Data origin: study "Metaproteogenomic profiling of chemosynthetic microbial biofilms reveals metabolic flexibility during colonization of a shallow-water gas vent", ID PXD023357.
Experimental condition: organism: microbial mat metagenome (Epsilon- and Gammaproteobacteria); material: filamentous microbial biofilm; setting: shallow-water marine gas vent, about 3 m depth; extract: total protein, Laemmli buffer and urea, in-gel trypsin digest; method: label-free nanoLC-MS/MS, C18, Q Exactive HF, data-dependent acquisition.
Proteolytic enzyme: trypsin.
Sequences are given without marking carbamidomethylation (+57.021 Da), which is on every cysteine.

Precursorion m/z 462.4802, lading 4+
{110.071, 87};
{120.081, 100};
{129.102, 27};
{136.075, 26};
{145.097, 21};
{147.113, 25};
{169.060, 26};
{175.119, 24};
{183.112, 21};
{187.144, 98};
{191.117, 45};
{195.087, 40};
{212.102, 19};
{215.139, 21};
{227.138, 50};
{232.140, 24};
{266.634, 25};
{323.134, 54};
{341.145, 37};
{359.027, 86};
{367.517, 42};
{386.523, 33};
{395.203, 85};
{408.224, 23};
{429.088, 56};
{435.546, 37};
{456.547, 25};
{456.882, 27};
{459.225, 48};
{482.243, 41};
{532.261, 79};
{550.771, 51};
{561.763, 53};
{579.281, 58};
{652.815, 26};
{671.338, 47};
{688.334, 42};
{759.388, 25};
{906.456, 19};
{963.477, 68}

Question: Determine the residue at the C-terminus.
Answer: Arginine, R.

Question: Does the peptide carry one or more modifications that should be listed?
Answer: No reportable modification.

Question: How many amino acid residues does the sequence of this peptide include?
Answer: Residue count: 17.

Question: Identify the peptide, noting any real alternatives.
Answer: EGATIAFGHGFNIHYGR (confidence 0.99)

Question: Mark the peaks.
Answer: F immonium (120.08), internal TI-CO (187.14), H immonium (110.07), y(3)+ (395.20), y(4)+ (532.26), y(8)+ (963.48), y(10)++ (579.28), y(9)++ (550.77), y(12)+++ (459.23), y(9)+++ (367.52), y(12)++ (688.33), y(8)++ (482.24), internal GH (195.09), b(4)-H2O+ (341.15), y(11)+++ (435.55), y(10)+++ (386.52), b(2)-H2O+ (169.06), Y immonium (136.08), y(11)++ (652.82), y(6)+ (759.39), y(4)++ (266.63), y(2)+ (232.14), y(1)+ (175.12), internal TI (215.14), y(7)+ (906.46)

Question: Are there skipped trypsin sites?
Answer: Missed sites: 0.

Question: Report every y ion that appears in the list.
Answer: y1, y2, y3, y4, y6, y7, y8, y9, y10, y11 and y12.

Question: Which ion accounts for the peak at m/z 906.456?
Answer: m/z 906.456 corresponds to y(7)+, i.e. the last 7 residues (FNIHYGR), charge 1+.

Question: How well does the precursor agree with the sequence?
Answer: Theory gives m/z 462.4800; the error is then +0.3 ppm.